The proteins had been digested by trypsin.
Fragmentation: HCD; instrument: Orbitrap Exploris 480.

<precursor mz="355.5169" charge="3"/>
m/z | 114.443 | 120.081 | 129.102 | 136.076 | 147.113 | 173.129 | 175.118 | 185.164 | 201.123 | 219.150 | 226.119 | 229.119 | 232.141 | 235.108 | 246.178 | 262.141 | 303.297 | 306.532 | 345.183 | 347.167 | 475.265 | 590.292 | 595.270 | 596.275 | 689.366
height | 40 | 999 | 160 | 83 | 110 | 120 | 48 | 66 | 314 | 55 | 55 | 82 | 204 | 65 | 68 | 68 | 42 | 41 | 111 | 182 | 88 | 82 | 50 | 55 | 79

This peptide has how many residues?
Number of residues: 9.

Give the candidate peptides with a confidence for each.
  FDIVDKN[Deamidated]GR | almost certain, 99%

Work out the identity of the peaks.
120.081  imm F
175.118  y1
201.123  internal DI-CO
229.119  internal DI
232.141  y2
235.108  a2
345.183  y6^2
347.167  y3
475.265  y4
590.292  b5
689.366  y6

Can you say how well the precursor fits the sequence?
The theoretical m/z is 355.5172, which gives an error of -0.9 ppm.